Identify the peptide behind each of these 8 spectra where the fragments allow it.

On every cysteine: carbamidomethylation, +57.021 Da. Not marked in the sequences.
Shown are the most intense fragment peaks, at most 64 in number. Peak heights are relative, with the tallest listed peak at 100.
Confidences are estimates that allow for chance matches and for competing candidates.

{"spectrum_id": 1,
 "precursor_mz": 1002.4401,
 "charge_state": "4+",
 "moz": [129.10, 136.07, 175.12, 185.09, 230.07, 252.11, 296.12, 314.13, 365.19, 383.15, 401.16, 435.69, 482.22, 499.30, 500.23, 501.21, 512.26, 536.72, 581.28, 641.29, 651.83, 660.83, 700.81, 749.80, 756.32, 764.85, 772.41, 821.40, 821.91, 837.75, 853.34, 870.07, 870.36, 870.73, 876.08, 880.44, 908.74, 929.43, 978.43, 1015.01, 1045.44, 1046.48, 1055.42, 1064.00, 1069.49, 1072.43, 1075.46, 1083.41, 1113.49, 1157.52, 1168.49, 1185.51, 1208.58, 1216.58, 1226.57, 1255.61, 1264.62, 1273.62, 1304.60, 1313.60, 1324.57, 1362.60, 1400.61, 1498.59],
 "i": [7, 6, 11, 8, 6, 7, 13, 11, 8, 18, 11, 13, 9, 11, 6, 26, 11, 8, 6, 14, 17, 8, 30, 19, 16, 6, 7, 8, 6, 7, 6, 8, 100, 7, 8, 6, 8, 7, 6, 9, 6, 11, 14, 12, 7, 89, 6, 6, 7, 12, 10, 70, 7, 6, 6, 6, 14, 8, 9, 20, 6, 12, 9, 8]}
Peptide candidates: none found

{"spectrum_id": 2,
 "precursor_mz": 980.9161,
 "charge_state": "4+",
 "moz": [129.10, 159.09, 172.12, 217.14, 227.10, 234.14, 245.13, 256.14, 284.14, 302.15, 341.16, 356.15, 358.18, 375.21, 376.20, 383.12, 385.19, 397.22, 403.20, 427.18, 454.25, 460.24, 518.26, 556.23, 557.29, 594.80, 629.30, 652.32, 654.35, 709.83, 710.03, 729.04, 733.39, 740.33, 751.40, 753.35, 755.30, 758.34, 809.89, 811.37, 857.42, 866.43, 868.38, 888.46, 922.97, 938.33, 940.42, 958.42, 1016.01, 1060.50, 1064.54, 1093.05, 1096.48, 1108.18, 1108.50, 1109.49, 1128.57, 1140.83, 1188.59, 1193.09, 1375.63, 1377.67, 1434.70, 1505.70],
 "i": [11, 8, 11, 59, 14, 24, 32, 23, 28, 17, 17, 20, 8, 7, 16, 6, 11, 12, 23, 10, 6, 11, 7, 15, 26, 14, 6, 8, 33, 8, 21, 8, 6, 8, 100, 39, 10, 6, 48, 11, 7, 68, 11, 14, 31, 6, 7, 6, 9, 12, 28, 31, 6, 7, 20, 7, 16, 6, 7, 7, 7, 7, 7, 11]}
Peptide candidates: {"MLGTPEEAES(+79.97)S(+79.97)EDEAGPWILLSDDKGDHPPPPESK": "near certain"}
Interpreted peaks: 234.14 -> y(2), 460.24 -> y(4), 557.29 -> y(5), 654.35 -> y(6), 751.40 -> y(7), 376.20 -> y(7)^2, 888.46 -> y(8), 1060.50 -> y(10), 594.80 -> y(11)^2, 652.32 -> y(12)^2, 709.83 -> y(13)^2, 1505.70 -> y(14), 753.35 -> y(14)^2, 809.89 -> y(15)^2, 866.43 -> y(16)^2, 922.97 -> y(17)^2, 1016.01 -> y(18)^2, 1064.54 -> y(19)^2, 710.03 -> y(19)^3, 1093.05 -> y(20)^2, 729.04 -> y(20)^3, 1128.57 -> y(21)^2, 1193.09 -> y(22)^2, 245.13 -> b(2), 302.15 -> b(3), 403.20 -> b(4), 629.30 -> b(6), 758.34 -> b(7), 958.42 -> b(9), 129.10 -> y(1)-18, 733.39 -> y(7)-18, 857.42 -> y(16)-18^2, 284.14 -> b(3)-18, 385.19 -> b(4)-18, 740.33 -> b(7)-18, 217.14 -> a(2), 375.21 -> a(4), 227.10 -> internal PE, 341.16 -> internal GPW, 356.15 -> internal PEE, 397.22 -> internal PWI, 427.18 -> internal PEEA, 454.25 -> internal GPWI, 518.26 -> internal PPPPE, 556.23 -> internal PEEAE, 159.09 -> immonium W

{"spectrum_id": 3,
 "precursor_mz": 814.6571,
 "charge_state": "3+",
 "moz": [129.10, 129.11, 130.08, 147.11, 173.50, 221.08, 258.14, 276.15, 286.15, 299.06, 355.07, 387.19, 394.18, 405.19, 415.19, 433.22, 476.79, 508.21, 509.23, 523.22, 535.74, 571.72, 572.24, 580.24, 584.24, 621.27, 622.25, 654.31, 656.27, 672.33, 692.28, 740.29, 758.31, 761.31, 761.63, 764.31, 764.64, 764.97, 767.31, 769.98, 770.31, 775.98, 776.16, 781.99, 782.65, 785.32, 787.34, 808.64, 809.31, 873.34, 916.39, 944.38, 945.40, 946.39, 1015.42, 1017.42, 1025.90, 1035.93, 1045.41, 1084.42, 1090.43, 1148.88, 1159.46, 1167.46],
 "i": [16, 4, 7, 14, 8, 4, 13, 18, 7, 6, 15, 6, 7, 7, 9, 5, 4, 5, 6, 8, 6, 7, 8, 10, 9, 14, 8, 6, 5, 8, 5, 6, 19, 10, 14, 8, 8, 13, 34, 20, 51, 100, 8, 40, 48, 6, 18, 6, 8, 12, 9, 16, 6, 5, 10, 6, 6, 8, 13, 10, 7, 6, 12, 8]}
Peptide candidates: {"REEKEDEENTS(+79.97)AADHSEEEK": "very likely", "REEKEDEENT(+79.97)SAADHSEEEK": "long shot"}
Too few site-determining ions to place the modification firmly.
Interpreted peaks, taking the likeliest candidate: 147.11 -> y(1), 276.15 -> y(2), 405.19 -> y(3), 621.27 -> y(5), 758.31 -> y(6), 873.34 -> y(7), 944.38 -> y(8), 1015.42 -> y(9), 508.21 -> y(9)^2, 286.15 -> b(2), 415.19 -> b(3), 672.33 -> b(5), 787.34 -> b(6), 394.18 -> b(6)^2, 916.39 -> b(7), 1045.41 -> b(8), 523.22 -> b(8)^2, 1159.46 -> b(9), 580.24 -> b(9)^2, 785.32 -> b(13)^2, 129.10 -> y(1)-18, 130.08 -> y(1)-17, 258.14 -> y(2)-18, 740.29 -> y(6)-18, 1084.42 -> y(10)-98, 654.31 -> b(5)-18, 770.31 -> b(6)-17, 571.72 -> b(9)-17^2, 622.25 -> b(10)-17^2, 129.11 -> a(1), 387.19 -> a(3), 1017.42 -> a(8), 781.99 -> precursor-98^3, 808.64 -> precursor-18^3, 572.24 -> b(9)-17^2 iso1

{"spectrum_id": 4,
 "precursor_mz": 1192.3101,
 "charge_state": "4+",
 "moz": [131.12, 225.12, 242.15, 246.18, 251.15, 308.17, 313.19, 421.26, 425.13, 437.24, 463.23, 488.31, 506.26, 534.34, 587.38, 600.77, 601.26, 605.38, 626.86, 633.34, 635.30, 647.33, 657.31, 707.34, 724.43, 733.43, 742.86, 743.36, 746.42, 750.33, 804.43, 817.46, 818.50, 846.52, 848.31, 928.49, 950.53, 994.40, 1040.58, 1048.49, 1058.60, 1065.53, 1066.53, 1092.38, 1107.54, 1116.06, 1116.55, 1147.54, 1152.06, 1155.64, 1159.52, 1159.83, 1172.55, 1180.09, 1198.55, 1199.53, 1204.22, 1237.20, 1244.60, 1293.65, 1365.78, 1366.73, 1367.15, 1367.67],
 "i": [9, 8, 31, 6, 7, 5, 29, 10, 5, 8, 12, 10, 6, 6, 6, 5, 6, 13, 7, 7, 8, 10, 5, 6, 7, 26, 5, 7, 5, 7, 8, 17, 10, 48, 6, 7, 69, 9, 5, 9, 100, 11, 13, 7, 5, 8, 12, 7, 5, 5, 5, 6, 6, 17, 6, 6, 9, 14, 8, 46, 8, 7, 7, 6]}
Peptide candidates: none found

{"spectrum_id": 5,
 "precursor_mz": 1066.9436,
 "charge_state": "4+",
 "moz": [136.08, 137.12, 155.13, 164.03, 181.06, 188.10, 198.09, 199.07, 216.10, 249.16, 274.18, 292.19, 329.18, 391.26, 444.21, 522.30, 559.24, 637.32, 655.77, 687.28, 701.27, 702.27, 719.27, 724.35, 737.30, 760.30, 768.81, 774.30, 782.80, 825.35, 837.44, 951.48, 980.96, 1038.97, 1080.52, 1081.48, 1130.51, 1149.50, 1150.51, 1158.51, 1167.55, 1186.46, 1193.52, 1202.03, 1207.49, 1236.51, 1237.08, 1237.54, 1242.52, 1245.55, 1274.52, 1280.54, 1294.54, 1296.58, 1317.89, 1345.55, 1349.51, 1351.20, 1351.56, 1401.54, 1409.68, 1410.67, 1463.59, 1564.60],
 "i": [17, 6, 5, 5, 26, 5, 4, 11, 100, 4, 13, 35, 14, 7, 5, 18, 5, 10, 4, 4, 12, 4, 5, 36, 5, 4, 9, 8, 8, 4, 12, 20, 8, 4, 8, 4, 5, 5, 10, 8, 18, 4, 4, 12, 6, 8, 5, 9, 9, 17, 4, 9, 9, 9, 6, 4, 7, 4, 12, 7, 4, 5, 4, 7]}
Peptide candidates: {"SQLDDCPR(+10.01)DSGCYISSGNS(+79.97)DNGK(+8.01)EDLESENLSDMVHK(+8.01)": "toss-up", "SQLDDCPR(+10.01)DSGCYISS(+79.97)GNSDNGK(+8.01)EDLESENLSDMVHK(+8.01)": "long shot", "SQLDDCPR(+10.01)DSGCYIS(+79.97)SGNSDNGK(+8.01)EDLESENLSDMVHK(+8.01)": "long shot"}
Too few site-determining ions to place the modification firmly.
Interpreted peaks, taking the likeliest candidate: 155.13 -> y(1), 292.19 -> y(2), 391.26 -> y(3), 522.30 -> y(4), 637.32 -> y(5), 724.35 -> y(6), 837.44 -> y(7), 951.48 -> y(8), 1080.52 -> y(9), 1167.55 -> y(10), 1296.58 -> y(11), 1409.68 -> y(12), 980.96 -> y(17)^2, 1294.54 -> y(23)^2, 1274.52 -> y(33)^3, 216.10 -> b(2), 329.18 -> b(3), 444.21 -> b(4), 559.24 -> b(5), 719.27 -> b(6), 1401.54 -> b(12), 701.27 -> b(12)^2, 1564.60 -> b(13), 782.80 -> b(13)^2, 137.12 -> y(1)-18, 274.18 -> y(2)-18, 1202.03 -> y(22)-98^2, 1242.52 -> y(22)-17^2, 1245.55 -> y(23)-98^2, 198.09 -> b(2)-18, 199.07 -> b(2)-17, 774.30 -> b(13)-17^2, 188.10 -> a(2), 136.08 -> immonium Y, 1410.67 -> y(12) iso1

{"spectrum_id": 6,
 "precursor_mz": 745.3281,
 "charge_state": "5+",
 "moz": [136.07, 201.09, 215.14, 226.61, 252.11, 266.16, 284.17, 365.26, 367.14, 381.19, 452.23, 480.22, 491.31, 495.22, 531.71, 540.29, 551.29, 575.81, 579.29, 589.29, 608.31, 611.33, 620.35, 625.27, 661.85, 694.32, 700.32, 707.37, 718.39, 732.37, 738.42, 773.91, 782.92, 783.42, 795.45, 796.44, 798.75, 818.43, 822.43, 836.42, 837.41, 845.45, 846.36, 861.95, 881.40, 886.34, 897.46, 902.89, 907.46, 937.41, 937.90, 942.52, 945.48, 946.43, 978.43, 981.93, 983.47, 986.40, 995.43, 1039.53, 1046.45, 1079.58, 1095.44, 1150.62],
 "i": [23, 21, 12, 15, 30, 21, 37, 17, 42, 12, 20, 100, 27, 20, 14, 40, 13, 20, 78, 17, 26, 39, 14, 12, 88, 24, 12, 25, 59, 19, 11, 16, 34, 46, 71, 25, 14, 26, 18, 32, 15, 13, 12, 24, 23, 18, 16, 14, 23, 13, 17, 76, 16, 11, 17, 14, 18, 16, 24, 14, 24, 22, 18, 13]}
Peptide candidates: {"HNDIVDS(+79.97)DS(+79.97)DAEDRGTLSAELTAAHFGGGGGLLHK": "toss-up", "HNDIVDSDS(+79.97)DAEDRGT(+79.97)LSAELTAAHFGGGGGLLHK": "long shot", "HNDIVDS(+79.97)DSDAEDRGT(+79.97)LSAELTAAHFGGGGGLLHK": "long shot", "HNDIVDSDS(+79.97)DAEDRGTLS(+79.97)AELTAAHFGGGGGLLHK": "long shot"}
Too few site-determining ions to place the modification firmly.
Interpreted peaks, taking the likeliest candidate: 284.17 -> y(2), 738.42 -> y(8), 795.45 -> y(9), 942.52 -> y(10), 1079.58 -> y(11), 540.29 -> y(11)^2, 1150.62 -> y(12), 575.81 -> y(12)^2, 611.33 -> y(13)^2, 661.85 -> y(14)^2, 718.39 -> y(15)^2, 782.92 -> y(16)^2, 818.43 -> y(17)^2, 861.95 -> y(18)^2, 798.75 -> y(24)^3, 822.43 -> y(25)^3, 252.11 -> b(2), 367.14 -> b(3), 480.22 -> b(4), 579.29 -> b(5), 694.32 -> b(6), 266.16 -> y(2)-18, 773.91 -> y(16)-18^2, 1095.44 -> b(20)-98^2, 452.23 -> a(4), 551.29 -> a(5), 201.09 -> internal AE, 215.14 -> internal TL, 381.19 -> internal TAAH, 783.42 -> y(16)^2 iso1, 796.44 -> y(9) iso1

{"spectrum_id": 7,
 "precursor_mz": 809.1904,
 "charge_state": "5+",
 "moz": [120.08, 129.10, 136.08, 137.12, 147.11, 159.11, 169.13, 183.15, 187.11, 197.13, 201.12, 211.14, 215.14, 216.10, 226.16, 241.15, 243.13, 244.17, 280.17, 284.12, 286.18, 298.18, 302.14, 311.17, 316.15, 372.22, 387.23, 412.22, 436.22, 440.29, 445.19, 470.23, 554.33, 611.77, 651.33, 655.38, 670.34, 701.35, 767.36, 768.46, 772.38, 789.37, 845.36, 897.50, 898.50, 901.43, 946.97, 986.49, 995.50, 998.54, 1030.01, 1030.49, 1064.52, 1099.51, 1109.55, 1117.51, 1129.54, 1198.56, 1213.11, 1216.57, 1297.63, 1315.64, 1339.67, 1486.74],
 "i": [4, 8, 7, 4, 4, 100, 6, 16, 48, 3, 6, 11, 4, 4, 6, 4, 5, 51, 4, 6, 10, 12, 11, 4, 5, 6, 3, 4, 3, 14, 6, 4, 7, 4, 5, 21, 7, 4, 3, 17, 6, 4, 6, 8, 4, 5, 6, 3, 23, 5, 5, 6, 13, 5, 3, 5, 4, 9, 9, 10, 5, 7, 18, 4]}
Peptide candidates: not identified

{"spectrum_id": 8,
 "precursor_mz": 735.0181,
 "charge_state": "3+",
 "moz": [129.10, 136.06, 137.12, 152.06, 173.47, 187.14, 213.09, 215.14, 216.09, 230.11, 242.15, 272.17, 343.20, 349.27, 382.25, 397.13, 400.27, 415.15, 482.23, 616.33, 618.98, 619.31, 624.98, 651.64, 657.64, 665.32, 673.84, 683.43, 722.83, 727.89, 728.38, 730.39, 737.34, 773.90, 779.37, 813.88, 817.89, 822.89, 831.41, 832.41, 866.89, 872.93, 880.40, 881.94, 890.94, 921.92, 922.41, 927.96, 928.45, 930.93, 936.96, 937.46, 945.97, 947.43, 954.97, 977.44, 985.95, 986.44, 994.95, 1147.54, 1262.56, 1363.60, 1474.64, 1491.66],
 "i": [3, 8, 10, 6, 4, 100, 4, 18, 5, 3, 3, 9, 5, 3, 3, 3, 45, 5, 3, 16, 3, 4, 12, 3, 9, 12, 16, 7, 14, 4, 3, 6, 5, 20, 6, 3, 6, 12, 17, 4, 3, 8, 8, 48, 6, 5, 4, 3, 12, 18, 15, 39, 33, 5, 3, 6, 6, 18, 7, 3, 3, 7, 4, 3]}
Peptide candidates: {"TLQTDSIDSFETQRT(+79.97)PRK": "likely", "TLQTDSIDS(+79.97)FETQRTPRK": "long shot"}
Too few site-determining ions to place the modification firmly.
Interpreted peaks, taking the likeliest candidate: 400.27 -> y(3), 665.32 -> y(10)^2, 722.83 -> y(11)^2, 779.37 -> y(12)^2, 822.89 -> y(13)^2, 880.40 -> y(14)^2, 930.93 -> y(15)^2, 994.95 -> y(16)^2, 215.14 -> b(2), 343.20 -> b(3), 129.10 -> y(1)-18, 382.25 -> y(3)-18, 616.33 -> y(10)-98^2, 673.84 -> y(11)-98^2, 730.39 -> y(12)-98^2, 773.90 -> y(13)-98^2, 813.88 -> y(13)-18^2, 831.41 -> y(14)-98^2, 881.94 -> y(15)-98^2, 921.92 -> y(15)-18^2, 922.41 -> y(15)-17^2, 945.97 -> y(16)-98^2, 985.95 -> y(16)-18^2, 986.44 -> y(16)-17^2, 187.14 -> a(2), 230.11 -> internal QT, 242.15 -> internal LQ

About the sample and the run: Sample: Homo sapiens. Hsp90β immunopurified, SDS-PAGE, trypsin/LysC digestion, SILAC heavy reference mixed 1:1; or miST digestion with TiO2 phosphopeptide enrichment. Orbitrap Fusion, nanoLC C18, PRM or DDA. MS used: Orbitrap Fusion.